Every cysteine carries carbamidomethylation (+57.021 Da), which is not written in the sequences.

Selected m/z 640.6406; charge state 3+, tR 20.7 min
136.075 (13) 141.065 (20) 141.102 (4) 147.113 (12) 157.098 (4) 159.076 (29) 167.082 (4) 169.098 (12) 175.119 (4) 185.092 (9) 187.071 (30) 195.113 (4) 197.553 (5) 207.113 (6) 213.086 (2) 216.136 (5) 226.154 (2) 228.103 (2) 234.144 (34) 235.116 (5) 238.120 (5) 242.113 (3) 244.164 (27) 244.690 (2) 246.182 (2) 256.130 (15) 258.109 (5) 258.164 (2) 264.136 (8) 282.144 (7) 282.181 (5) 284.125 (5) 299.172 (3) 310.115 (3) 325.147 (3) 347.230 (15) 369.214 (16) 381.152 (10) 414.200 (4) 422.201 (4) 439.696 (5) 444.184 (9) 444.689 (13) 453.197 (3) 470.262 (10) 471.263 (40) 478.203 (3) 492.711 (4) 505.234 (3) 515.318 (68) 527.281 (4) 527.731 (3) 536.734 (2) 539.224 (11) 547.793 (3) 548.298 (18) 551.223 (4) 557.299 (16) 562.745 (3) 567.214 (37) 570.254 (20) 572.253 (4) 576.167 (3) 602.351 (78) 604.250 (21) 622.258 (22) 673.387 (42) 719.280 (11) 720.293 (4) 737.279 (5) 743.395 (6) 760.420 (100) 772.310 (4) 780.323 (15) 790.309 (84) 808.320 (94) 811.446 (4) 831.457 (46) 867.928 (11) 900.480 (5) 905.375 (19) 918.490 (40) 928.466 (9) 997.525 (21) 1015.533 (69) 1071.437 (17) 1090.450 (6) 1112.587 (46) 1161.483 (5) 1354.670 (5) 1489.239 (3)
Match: ADAGDHPGSPPSASASPALSK
Estimated probability: 99%
Mods: none | Explained intensity: 73% | Bonds covered: 14 of 20 | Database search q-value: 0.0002 | Protein's organism: Sordaria macrospora | Stretches of unproven order: A1-D2, G4-H6, P7-S9, P17-A18
What each peak is:
ion	m/z
y8	760.420
b9	808.320
b9-H2O	790.309
y6	602.351
y11	1015.533
y5	515.318
y12	1112.587
y9	831.457
y7	673.387
y10	918.490
b6	567.214
y2	234.144
b2	187.071
a2	159.076
y11-H2O	997.525
b10	905.375
int(SPAL)	369.214
a9	780.323
int(PSA)	256.130
y3	347.230
int(PA)	169.098
y1	147.113
a6	539.224
int(AGDH)	381.152
b10-H2O(2+)	444.184
int(SP)	185.092
int(SPP-H2O)	264.136
int(SPP)	282.144
y8-NH3	743.395
y10-H2O	900.480
y2-H2O	216.136
b3	258.109
int(PAL)	282.181
int(PSA-H2O)	238.120
int(SP-CO)	157.098
int(SP-H2O)	167.082
int(PA-CO)	141.102
int(PP)	195.113
b11-H2O(2+)	492.711
int(PSASA)	414.200
y12-H2O(2+)	547.793
int(GDH)	310.115
int(PGS)	242.113
y5(2+)	258.164

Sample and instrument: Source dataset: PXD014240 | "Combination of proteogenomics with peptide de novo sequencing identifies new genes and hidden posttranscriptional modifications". The sample under study is from Sordaria macrospora. Sample conditions: strain: R19027 (wild type); genotype: wild type; genome: PRJNA391581; material: mycelium; time: 7 days; medium: BMM liquid medium; method: trypsin digestion, pH 8. Proteolysis was carried out with trypsin.